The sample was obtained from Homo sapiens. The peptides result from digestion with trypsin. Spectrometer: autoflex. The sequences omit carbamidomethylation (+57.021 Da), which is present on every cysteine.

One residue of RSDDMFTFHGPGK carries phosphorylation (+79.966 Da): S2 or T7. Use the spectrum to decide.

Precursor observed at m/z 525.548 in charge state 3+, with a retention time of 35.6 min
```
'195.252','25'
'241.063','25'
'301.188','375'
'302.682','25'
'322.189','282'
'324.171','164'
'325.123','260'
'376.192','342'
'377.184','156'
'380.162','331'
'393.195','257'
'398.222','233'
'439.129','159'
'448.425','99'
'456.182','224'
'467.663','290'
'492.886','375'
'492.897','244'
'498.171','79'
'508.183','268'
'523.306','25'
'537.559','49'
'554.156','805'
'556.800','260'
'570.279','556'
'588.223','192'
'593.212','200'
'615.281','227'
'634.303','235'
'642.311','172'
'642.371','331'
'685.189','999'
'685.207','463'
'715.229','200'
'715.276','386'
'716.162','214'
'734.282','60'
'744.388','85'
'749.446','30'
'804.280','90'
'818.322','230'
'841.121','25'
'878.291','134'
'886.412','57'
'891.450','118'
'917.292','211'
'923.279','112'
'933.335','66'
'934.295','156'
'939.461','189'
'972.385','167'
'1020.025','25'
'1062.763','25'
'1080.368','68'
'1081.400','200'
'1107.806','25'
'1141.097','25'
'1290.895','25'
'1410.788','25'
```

Compatible with b(3) at 439.129, b(4) at 554.156 and b(5) at 685.207: S2. Not compatible: T7. S2 bears the modification, and the peptide is RS[+79.9663]DDMFTFHGPGK.

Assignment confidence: probable, 95%
Annotated peaks: 301.188 y(3), 439.129 b(3), 554.156 b(4), 685.207 b(5), 933.335 b(7), 1080.368 b(8), 456.182 b(4)-H3PO4, 734.282 b(6)-H3PO4, 492.897 parent-H3PO4+++, 380.162 MFT internal